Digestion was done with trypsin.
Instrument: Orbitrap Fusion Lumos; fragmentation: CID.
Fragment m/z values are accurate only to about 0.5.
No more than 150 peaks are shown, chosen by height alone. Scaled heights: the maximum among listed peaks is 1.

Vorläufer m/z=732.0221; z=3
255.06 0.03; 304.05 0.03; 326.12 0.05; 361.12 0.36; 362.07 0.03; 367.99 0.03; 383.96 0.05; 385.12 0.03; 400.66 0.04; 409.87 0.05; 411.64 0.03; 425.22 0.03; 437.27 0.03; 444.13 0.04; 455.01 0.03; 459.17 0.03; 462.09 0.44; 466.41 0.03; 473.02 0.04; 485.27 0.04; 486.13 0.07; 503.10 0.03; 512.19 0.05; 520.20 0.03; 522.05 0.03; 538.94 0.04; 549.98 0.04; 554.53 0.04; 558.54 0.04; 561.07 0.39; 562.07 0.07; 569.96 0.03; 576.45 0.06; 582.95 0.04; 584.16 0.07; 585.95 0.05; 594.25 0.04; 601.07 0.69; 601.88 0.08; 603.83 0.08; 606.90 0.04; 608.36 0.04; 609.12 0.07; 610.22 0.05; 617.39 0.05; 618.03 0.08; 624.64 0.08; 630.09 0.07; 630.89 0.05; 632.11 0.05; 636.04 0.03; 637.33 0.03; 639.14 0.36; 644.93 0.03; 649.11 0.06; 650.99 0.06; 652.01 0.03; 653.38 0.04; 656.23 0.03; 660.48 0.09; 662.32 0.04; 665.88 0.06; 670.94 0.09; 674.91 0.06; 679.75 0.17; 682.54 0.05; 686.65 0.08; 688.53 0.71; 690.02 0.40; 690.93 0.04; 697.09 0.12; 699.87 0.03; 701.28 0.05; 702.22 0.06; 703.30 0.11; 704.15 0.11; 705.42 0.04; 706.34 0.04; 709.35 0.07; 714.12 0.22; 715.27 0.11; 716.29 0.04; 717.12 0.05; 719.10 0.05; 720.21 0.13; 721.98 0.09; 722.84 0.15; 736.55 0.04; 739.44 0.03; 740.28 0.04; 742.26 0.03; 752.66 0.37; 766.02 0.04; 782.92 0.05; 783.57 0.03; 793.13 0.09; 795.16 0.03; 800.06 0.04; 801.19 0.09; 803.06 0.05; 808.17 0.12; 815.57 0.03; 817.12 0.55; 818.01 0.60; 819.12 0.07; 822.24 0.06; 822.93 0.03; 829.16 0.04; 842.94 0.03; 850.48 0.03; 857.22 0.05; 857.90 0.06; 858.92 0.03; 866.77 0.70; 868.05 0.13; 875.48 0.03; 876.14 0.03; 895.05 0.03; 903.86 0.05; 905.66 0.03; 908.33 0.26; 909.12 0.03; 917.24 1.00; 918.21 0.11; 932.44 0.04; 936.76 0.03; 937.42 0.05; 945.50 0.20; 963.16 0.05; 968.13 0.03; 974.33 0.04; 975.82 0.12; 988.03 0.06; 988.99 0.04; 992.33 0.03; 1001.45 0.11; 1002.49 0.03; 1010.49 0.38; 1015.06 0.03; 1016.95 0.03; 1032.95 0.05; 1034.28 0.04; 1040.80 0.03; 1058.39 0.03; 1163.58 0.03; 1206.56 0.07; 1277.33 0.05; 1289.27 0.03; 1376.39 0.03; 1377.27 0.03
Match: GWSQTRPTYEAVQEVTGER (very strong, 99%)
Chemical formula: C94H144N28O33; Precursor error: -0.3 ppm; Explained intensity: 53%; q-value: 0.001; Precursor neutral mass: 2193.044 Da; Residues the ladder does not order: G1-W2, S3-Q4, T5-E10
Ion assignments: 304.05 is y(2) | 361.12 is y(3) | 362.07 is y(3) isotope | 462.09 is y(4) | 561.07 is y(5) | 562.07 is y(5) isotope | 603.83 is b(10)^2 | 639.14 is b(11)^2 | 679.75 is b(12)-18^2 | 688.53 is b(12)^2 | 690.02 is y(6) | 690.93 is y(6) isotope | 752.66 is b(13)^2 | 801.19 is y(7)-17 | 808.17 is b(14)-18^2 | 817.12 is b(14)^2 | 818.01 is y(14)^2 or y(7) | 866.77 is b(15)^2 | 868.05 is y(15)^2 | 908.33 is b(16)-18^2 | 917.24 is y(8) | 918.21 is y(8) isotope | 975.82 is y(17)^2 | 1001.45 is b(18)-18^2 | 1010.49 is b(18)^2 | 1277.33 is b(11) | 1376.39 is b(12) | 1377.27 is b(12) isotope